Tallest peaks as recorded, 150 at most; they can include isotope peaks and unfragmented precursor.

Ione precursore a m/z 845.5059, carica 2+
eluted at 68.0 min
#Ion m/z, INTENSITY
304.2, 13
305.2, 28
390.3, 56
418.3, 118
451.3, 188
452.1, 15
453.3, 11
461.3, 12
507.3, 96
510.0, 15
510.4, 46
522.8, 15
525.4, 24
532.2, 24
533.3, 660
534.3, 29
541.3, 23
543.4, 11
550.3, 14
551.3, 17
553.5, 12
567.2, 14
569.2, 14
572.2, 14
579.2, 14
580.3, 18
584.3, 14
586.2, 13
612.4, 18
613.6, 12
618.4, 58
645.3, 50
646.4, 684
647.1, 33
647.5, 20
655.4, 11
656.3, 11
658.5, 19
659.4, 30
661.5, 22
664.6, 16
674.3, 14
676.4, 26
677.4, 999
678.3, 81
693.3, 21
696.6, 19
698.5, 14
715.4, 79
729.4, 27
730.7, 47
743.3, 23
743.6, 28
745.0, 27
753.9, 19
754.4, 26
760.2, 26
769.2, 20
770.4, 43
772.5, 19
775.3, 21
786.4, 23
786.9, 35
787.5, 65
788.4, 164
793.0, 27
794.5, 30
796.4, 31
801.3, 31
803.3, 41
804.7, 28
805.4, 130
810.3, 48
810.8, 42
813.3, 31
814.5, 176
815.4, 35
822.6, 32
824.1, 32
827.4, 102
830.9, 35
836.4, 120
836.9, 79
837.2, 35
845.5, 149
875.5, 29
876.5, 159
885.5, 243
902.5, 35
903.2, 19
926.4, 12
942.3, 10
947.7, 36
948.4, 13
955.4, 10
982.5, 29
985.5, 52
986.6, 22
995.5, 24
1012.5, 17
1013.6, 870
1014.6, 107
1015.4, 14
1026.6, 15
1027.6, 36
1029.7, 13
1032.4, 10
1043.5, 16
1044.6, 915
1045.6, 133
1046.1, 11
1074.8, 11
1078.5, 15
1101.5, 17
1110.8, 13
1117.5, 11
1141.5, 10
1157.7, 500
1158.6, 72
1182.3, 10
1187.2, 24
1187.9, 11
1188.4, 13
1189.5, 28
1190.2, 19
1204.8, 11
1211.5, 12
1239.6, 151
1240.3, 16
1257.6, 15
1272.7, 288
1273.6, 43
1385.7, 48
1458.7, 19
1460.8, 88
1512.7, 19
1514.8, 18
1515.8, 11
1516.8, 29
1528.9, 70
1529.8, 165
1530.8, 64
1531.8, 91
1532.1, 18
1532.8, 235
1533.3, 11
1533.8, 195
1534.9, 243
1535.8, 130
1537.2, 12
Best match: (tmtpro)-IDLPAAQPEK(tmtpro)
Probability correct: 0.99
Modifications: a TMTpro tag on the N-terminus and a TMTpro tag on K10 | Chemical formula: C64[13C]14H130N14[15N]4O22 | Monoisotopic mass: 1688.9958 Da | Cleavages seen: 8 of 9 | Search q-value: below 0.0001 | Protein: Elongation factor 4 (lepA, A0ABY3WZA8) | Protein positions: 152-161 | Taxon: Streptomyces formicae | Order not shown by the fragments: P8-E9
Fragment annotation:
- a1, 390.3
- b1, 418.3
- y1, 451.3
- b2, 533.3
- b2 M+1, 534.3
- a3, 618.4
- b3, 646.4
- y3-H2O, 659.4
- y3, 677.4
- y3 M+1, 678.3
- a4, 715.4
- b4, 743.3
- y4-H2O, 787.5
- y4-NH3, 788.4
- b5-H2O, 796.4
- y4, 805.4
- b5, 814.5
- b5 M+1, 815.4
- precursor-H2O^2, 836.4
- y5, 876.5
- b6, 885.5
- y6, 947.7
- b7-H2O, 995.5
- b7, 1013.6
- b7 M+1, 1014.6
- y7-NH3, 1027.6
- y7, 1044.6
- y7 M+1, 1045.6
- y8, 1157.7
- y8 M+1, 1158.6
- b9, 1239.6
- y9, 1272.7
- y9 M+1, 1273.6

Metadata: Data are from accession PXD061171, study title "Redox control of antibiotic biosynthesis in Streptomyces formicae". The sample comes from Streptomyces formicae. Sample details: material: whole-cell biomass; medium: SFM agar; time: 5 days growth. For digestion, trypsin was used. Instrument: Orbitrap Eclipse (fragmentation by CID). Fragment tolerance: 0.5 m/z.